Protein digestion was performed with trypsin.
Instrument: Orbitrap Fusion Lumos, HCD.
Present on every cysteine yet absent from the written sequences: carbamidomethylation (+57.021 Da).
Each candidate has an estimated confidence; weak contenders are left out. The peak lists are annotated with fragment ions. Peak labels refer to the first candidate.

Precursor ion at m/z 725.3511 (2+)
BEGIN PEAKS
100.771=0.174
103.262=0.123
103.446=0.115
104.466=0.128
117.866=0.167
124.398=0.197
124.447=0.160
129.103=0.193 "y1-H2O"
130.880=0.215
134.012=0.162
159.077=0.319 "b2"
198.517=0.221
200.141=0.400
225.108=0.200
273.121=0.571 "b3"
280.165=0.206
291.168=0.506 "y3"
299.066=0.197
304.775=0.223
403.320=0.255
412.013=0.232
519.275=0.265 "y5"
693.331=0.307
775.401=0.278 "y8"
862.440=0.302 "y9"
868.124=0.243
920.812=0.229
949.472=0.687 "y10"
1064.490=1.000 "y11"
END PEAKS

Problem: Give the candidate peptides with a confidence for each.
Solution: SANIDSSGAQDISGK (99%)

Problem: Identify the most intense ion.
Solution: m/z 1064.490 is identified as y11, representing the last 11 residues (DSSGAQDISGK), charge 1+.

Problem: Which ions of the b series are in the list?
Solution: b2 and b3.

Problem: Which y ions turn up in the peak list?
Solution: y3, y5, y8, y9, y10 and y11.

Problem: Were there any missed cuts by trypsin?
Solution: Zero missed sites.